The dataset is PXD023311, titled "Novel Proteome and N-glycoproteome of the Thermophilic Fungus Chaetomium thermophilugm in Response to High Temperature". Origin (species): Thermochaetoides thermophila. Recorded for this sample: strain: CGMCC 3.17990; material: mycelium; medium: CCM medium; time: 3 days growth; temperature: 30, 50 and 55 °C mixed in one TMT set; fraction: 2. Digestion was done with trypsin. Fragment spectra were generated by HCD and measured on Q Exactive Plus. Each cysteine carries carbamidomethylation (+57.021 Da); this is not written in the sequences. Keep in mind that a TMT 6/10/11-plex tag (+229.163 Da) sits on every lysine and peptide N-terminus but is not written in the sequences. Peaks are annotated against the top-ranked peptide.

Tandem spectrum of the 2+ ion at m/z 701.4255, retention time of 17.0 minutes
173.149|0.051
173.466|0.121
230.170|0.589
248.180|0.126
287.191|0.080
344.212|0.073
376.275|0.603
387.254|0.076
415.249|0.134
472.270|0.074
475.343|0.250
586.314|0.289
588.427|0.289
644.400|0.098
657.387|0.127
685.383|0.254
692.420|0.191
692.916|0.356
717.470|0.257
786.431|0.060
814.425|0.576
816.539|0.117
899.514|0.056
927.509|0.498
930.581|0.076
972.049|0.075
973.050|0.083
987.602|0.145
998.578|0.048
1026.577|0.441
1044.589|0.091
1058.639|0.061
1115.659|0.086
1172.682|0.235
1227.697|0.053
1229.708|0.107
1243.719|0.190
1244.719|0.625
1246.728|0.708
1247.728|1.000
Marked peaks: {"y1": 376.275, "y2": 475.343, "y3": 588.427, "y4": 717.470, "y5": 816.539, "y6": 930.581, "y7": 987.602, "y8": 1058.639, "y9": 1115.659, "b1": 287.191, "b2": 344.212, "b3": 415.249, "b4": 472.270, "b5": 586.314, "b6": 685.383, "b7": 814.425, "b8": 927.509, "b9": 1026.577, "a3": 387.254, "a6": 657.387, "a7": 786.431, "a8": 899.514, "a9": 998.578, "prec-H2O 2+": 692.420, "prec-NH3 2+": 692.916, "whole tag": 230.170}
Interpretation: GGAGNVELVK (confidence 99%)
Mods: only the fixed ones
Calculated mass: 1400.8393 Da
Backbone bonds with an ion: 9 of 9
Protein: Uncharacterized protein (CTHT_0057380, G0SCI7)
Residues: 86-95
Stretches of unproven order: none